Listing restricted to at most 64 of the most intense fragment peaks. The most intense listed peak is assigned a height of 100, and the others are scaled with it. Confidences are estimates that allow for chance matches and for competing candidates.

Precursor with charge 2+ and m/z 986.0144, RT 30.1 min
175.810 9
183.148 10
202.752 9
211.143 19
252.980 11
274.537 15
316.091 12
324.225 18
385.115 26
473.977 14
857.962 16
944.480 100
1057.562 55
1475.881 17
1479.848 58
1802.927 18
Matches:
* EGM[Oxidation]SAPLLVLPESGGAWLK | low
Neutral mass: 1970.014 Da
Labelled peaks: {"PL-CO internal": 183.148, "PL internal": 211.143, "b3-H2O": 316.091, "PLL internal": 324.225, "y9": 944.480, "y10": 1057.562, "y14": 1479.848}

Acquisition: The proteins had been digested by trypsin. Acquired with HCD fragmentation.